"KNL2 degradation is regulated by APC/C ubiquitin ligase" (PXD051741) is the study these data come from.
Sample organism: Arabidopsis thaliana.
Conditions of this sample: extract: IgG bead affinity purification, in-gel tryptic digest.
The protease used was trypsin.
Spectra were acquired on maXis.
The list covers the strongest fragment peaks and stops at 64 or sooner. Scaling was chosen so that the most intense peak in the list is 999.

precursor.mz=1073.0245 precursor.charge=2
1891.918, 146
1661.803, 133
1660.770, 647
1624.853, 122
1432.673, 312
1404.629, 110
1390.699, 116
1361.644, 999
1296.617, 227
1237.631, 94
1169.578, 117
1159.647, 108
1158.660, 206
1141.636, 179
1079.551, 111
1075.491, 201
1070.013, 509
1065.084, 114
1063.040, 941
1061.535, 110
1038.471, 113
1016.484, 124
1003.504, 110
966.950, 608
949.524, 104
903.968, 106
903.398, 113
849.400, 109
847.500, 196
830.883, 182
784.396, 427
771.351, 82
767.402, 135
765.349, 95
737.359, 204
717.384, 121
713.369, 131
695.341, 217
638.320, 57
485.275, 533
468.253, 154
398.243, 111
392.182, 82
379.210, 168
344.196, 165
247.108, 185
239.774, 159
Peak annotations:
- 1361.644: y11
- 1432.673: y12 +A
- 1660.770: y14 +PM
- 830.883: y14 2+
- 966.950: y17 2+ +SAN
- 485.275: b5
- 713.369: b7 +PM
- 784.396: b8 +A
- 468.253: b5-NH3
- 695.341: b7-H2O
Putative peptide: VLSANPMAPLNIEC[+57.0215]LMDEK [60%]